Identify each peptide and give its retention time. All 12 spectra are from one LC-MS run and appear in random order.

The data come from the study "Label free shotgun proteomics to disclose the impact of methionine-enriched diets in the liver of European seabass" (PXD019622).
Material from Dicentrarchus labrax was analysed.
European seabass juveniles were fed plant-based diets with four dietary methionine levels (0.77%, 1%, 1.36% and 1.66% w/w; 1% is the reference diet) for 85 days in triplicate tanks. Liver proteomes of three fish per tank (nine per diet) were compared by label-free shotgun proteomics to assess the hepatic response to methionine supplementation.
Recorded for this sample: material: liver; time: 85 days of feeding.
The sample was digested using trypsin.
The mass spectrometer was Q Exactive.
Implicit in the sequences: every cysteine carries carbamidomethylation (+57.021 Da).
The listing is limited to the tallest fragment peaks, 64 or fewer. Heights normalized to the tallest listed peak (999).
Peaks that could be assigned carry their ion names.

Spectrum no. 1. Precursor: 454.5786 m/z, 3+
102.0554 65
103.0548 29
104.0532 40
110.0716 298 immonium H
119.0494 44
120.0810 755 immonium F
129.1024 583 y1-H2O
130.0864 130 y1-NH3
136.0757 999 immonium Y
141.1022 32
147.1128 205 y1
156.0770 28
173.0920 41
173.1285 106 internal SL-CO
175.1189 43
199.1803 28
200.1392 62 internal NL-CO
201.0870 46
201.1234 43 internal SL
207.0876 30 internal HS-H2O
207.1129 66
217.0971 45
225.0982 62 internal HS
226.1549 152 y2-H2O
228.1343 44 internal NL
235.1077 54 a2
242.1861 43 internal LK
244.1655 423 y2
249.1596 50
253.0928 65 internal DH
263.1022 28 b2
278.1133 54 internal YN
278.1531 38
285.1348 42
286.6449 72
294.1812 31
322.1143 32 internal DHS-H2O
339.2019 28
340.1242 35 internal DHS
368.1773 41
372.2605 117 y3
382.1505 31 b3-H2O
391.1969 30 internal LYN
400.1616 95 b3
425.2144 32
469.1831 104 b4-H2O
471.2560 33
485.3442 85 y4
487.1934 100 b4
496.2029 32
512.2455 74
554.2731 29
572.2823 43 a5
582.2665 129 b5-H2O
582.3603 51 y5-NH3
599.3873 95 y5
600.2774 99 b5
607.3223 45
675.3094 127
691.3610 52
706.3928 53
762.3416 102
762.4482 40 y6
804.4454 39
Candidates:
1. FDHSLYNLKPK [0.99]
RT: 38.2 min

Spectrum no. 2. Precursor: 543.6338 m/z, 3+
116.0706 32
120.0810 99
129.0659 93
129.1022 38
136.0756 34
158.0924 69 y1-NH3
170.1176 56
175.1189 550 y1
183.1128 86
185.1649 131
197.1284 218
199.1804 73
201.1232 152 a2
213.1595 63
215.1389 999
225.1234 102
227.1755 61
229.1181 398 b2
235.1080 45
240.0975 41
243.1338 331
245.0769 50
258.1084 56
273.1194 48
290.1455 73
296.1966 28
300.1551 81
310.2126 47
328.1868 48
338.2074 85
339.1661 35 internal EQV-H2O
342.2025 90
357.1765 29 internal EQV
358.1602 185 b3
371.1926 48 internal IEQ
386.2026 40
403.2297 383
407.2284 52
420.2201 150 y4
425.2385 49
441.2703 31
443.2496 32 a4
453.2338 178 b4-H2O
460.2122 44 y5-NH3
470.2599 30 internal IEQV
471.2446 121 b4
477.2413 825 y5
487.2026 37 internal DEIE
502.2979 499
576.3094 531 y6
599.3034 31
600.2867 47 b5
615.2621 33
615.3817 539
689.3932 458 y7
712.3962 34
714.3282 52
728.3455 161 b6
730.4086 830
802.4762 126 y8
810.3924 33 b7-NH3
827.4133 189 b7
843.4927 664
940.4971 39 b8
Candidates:
1. LDEIEQVILVGGSTR [0.99]
RT: 114.7 min

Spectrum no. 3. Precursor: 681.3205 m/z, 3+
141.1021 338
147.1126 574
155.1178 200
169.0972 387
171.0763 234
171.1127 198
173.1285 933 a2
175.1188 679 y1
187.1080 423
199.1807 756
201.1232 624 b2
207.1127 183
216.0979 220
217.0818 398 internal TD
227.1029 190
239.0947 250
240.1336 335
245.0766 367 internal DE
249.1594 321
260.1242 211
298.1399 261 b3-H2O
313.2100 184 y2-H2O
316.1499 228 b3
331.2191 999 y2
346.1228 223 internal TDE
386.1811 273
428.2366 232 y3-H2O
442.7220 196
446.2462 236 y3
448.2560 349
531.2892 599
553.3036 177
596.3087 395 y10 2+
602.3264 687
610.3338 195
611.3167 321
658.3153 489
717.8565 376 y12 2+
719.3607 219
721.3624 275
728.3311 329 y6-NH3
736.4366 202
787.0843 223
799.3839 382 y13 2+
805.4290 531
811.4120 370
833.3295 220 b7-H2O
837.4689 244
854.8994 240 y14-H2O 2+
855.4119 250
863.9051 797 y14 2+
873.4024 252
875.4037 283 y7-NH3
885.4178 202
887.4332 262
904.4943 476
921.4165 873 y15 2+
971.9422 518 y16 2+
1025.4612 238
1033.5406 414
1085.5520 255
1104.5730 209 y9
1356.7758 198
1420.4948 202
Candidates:
1. VTDEYNESLVFSPDDRR [0.99]
RT: 70.7 min

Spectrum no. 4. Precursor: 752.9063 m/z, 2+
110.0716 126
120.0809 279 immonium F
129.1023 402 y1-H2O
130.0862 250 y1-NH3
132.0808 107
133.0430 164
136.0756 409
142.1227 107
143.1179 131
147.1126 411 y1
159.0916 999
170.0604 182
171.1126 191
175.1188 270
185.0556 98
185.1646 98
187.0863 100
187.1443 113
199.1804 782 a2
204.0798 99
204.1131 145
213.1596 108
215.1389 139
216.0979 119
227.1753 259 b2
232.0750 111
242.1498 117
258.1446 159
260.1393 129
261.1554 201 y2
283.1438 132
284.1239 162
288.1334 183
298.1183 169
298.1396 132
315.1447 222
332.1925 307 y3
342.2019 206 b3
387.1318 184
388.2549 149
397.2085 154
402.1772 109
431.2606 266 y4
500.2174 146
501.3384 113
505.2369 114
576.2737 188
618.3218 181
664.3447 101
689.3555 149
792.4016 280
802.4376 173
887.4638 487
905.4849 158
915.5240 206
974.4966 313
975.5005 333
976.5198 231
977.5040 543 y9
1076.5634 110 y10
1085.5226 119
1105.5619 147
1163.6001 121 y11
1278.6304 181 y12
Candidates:
1. ILDSVGDNFIVANK [0.99]
RT: 94.4 min

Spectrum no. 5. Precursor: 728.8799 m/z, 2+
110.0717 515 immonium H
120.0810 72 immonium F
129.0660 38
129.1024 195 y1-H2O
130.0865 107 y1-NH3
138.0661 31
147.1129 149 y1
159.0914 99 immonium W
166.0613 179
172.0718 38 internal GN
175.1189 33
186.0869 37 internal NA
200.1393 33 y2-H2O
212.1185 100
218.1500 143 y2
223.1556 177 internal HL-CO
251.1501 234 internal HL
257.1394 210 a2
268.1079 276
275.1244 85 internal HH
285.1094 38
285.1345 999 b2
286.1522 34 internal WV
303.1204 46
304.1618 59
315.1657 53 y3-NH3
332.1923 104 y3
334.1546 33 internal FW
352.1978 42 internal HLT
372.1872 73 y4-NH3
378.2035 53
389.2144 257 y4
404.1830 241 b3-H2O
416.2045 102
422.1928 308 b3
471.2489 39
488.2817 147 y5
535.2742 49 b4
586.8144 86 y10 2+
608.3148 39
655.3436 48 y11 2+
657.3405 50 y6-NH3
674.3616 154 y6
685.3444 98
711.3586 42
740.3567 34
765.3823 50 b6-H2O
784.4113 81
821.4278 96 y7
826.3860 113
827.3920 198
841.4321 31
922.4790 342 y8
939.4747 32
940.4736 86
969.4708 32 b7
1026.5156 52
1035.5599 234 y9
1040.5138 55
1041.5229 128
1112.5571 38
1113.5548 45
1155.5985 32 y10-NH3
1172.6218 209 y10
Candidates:
1. FHHLTFWVGNAK [0.99]
RT: 59.6 min

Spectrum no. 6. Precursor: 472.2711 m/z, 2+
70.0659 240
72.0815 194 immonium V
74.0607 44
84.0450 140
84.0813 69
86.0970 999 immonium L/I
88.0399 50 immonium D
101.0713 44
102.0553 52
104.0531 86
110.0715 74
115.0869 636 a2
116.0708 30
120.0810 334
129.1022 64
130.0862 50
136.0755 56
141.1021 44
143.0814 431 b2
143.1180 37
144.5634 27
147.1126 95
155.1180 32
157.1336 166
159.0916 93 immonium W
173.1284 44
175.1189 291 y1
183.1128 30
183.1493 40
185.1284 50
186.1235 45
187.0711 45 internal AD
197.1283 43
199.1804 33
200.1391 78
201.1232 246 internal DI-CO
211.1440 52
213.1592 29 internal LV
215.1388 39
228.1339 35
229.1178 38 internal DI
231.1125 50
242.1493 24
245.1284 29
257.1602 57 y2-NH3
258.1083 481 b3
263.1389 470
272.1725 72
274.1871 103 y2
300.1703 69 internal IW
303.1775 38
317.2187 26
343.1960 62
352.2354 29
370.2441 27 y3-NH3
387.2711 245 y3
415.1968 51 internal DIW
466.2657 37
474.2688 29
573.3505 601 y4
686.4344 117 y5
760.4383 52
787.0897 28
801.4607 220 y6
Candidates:
1. AADIWLVR [0.99]
RT: 84.8 min

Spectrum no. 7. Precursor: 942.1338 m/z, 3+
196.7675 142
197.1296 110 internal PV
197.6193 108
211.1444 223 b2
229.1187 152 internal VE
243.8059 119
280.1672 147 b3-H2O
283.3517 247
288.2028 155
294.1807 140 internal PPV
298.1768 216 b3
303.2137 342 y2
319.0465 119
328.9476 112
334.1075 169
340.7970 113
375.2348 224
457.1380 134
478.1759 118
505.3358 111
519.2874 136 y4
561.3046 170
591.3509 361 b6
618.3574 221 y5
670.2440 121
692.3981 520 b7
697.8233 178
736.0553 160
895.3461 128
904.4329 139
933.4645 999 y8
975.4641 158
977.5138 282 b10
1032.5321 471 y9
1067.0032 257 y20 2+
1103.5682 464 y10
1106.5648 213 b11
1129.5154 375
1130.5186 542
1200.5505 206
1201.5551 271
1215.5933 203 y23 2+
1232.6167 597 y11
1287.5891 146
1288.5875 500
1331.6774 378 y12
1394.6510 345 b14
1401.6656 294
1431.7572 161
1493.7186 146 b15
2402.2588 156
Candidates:
1. LPSPPVTPGMECAGVVEAVGEEVTDRK [0.85]
2. PLSPPVTPGMECAGVVEAVGEEVTDRK [0.10]
These differ by one swap of neighbours.
RT: 115.5 min

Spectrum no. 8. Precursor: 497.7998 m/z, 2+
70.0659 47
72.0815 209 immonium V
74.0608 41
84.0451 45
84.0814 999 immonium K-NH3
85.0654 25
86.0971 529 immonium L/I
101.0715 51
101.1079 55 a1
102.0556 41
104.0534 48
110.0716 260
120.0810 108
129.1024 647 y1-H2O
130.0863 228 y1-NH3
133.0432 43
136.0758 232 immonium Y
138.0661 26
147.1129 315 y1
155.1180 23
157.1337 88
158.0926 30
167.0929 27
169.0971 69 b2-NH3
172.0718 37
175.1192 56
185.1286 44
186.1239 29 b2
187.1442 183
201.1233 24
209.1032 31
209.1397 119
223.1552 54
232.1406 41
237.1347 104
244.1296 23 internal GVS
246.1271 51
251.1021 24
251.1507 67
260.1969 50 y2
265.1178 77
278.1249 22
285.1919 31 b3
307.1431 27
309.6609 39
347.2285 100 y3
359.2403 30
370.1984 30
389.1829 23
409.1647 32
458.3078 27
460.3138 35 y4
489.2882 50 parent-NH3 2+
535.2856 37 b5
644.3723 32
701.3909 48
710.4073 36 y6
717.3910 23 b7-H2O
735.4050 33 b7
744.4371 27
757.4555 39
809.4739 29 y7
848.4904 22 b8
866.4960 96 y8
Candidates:
1. KGVSYISLK [0.99]
RT: 33.8 min

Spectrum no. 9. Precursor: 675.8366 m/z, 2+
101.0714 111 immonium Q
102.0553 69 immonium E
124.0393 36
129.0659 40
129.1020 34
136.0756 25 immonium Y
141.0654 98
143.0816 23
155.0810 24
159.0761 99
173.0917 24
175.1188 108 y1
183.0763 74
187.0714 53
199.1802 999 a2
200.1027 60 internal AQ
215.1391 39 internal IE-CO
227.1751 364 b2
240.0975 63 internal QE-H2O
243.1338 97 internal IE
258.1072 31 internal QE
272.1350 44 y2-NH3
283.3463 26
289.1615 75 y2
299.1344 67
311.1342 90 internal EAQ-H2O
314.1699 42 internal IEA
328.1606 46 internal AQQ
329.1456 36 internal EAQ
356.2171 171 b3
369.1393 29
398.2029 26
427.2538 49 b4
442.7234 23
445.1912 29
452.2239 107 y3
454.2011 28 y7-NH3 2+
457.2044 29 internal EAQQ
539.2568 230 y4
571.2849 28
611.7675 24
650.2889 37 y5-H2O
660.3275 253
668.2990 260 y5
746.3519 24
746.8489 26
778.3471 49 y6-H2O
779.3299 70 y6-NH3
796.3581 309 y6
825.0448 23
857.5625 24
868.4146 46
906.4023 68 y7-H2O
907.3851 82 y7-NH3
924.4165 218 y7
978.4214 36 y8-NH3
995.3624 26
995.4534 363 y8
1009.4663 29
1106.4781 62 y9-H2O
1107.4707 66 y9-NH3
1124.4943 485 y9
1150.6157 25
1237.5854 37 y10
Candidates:
1. IIEAQQESYNR [0.99]
RT: 27.8 min

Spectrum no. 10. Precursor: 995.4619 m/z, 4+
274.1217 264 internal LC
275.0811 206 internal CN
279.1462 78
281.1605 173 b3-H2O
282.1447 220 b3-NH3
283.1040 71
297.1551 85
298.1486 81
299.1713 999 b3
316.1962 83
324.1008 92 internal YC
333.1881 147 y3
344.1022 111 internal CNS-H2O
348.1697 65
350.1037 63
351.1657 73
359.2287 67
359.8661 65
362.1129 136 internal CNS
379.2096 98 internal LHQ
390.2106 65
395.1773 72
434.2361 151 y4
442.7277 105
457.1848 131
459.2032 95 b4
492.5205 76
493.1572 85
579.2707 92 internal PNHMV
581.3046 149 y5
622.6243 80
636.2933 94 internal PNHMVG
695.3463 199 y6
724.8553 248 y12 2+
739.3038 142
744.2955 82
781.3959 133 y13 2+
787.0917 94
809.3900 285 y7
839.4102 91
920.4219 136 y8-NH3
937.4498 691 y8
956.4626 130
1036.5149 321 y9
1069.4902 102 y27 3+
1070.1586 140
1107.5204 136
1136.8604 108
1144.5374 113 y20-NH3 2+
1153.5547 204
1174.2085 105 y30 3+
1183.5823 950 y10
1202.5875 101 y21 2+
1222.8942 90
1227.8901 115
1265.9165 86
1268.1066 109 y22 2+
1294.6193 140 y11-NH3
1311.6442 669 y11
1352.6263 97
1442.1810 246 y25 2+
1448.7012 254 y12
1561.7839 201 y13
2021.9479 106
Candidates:
1. NALCNSLYCPNHMVGNIQSEDLHQFVQNNFTSAR [0.99]
RT: 112.5 min

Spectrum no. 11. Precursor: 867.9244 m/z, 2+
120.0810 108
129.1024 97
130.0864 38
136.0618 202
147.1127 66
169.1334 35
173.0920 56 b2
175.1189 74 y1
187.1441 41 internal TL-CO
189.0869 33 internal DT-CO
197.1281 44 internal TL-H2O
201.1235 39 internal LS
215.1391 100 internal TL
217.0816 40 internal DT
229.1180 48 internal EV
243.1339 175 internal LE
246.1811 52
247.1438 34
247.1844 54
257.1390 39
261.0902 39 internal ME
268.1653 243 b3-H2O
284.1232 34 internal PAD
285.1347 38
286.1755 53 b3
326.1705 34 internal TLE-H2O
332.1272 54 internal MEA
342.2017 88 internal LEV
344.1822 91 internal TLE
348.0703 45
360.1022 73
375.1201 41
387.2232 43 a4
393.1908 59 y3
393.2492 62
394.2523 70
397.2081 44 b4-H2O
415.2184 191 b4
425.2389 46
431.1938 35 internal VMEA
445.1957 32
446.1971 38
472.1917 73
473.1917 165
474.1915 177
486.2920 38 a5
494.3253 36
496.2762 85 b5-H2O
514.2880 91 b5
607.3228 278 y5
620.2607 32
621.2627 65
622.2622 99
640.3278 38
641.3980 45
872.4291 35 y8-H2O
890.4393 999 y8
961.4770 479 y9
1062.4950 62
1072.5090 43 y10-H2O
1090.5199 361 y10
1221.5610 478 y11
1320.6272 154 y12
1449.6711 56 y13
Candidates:
1. ATLEVMEAPADTLSMR [0.99]
RT: 102.6 min

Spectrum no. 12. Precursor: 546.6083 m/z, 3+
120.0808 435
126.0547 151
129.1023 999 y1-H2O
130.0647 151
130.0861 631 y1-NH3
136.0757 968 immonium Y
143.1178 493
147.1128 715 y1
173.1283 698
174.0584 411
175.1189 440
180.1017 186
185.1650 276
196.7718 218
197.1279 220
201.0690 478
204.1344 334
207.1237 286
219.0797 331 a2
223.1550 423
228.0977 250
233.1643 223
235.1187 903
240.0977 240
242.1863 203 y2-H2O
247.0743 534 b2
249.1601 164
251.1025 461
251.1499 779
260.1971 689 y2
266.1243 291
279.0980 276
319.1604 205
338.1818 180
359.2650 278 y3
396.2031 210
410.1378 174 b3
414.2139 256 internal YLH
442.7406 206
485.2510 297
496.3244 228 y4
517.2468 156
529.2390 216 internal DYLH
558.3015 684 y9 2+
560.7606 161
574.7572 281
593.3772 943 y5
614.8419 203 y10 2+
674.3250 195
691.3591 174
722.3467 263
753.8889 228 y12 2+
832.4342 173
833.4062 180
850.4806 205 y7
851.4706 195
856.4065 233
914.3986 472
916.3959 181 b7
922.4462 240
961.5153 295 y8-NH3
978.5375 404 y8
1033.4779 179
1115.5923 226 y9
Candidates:
1. MDYLHQQEPHVIK [0.99]
RT: 41.1 min